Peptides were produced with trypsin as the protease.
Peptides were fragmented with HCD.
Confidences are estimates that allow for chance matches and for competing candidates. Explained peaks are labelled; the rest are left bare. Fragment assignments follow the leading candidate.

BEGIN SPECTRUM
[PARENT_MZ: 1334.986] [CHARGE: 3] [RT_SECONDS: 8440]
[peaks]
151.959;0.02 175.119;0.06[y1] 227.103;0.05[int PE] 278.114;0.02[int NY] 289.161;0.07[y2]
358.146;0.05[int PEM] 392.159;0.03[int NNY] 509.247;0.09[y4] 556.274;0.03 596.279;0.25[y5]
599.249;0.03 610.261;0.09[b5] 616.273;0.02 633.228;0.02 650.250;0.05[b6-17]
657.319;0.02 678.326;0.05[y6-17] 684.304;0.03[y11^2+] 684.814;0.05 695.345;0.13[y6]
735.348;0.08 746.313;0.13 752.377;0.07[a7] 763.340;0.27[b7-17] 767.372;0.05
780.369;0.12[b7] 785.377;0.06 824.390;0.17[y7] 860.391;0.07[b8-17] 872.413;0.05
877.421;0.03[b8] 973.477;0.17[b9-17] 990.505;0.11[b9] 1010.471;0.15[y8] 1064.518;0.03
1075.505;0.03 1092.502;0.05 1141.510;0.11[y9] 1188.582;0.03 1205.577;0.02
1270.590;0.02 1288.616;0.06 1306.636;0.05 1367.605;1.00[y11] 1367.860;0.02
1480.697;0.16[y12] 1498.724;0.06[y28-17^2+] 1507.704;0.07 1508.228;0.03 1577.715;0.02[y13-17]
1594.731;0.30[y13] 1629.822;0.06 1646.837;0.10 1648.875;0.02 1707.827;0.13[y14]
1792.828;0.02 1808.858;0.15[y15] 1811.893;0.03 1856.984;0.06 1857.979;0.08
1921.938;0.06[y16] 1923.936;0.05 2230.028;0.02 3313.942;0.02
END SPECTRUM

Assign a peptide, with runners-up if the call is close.
1. AFNNYGLPIPTATGGATQSGYLTLNLPEMWEVSGYNR, probability 99%

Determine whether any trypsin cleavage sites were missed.
Zero missed sites.